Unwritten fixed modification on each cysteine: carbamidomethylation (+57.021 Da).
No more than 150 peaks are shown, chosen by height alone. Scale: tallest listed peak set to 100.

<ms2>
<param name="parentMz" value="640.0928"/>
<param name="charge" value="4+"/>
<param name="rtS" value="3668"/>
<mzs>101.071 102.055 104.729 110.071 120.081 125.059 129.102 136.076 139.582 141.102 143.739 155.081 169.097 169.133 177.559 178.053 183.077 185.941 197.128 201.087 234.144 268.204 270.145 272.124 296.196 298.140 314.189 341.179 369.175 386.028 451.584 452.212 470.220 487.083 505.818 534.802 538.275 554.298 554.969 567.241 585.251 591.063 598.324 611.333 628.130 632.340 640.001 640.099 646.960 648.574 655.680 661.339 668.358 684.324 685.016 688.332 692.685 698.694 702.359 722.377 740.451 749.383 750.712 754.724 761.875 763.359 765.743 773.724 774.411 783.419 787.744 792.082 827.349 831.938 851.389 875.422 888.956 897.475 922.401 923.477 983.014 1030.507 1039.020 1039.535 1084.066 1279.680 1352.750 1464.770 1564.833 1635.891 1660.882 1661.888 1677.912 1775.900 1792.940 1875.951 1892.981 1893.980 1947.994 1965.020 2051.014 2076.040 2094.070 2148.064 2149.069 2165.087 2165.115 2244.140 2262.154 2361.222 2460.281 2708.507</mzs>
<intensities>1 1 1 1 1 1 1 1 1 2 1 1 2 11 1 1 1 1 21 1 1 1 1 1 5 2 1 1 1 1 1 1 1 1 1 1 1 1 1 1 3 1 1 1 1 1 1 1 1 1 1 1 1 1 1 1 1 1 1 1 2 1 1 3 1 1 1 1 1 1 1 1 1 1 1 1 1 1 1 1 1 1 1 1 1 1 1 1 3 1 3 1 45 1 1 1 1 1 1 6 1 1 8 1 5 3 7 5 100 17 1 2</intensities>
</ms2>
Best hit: PVVPAEATDPVEQRAQEAPRRQL
Assignment confidence: high, 90%
Error: +0.5 ppm; Explained intensity: 90%; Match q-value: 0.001; Protein match: Cholecystokinin (Cck, P09240); Position in protein: 22-44; Neutral mass: 2556.342 Da; Order not fixed by the main ion series: P10-E12, Q13-R14, A15-E17, A18-L23
Peaks accounted for: 2262.15 (y20), 1677.91 (y14), 197.13 (b2), 2361.22 (y21), 169.13 (a2), 2094.07 (y18), 2165.12 (y19), 1965.02 (y17), 296.20 (b3), 2244.14 (y20-H2O), 1660.88 (y14-NH3), 754.72 (y20+++), 585.25 (internal PAEATD), 740.45 (y6), 169.10 (internal PA), 141.10 (internal PA-CO), 298.14 (internal PAE), 1352.75 (y11), 1893.98 (y16), 369.18 (internal PAEA), 1947.99 (y17-NH3), 722.38 (y19+++), 1775.90 (y15-NH3), 1464.77 (y12-NH3), 2460.28 (y22), 2148.06 (y19-NH3), 102.06 (E immonium), 1039.02 (y18-NH3++), 1792.94 (y15), 655.68 (y17+++), 1661.89 (y14-NH3 isotope), 2076.04 (y18-H2O), 201.09 (internal AE), 787.74 (y21+++), 640.10 (precursor++++), 983.01 (y17++), 1039.54 (y18-NH3++ isotope), 272.12 (internal AEA), 534.80 (y9++), 598.32 (y15+++), 470.22 (internal PAEAT), 451.58 (y11+++), 101.07 (Q immonium), 268.20 (a3), 183.08 (internal AE-H2O), 698.69 (y18+++), 591.06 (y21++++)

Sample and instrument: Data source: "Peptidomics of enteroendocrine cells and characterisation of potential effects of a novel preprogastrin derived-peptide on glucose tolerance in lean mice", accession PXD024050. Sample source (organism): Mus musculus. No protease step here; the peptides were measured undigested. Instrument for these spectra: Q Exactive.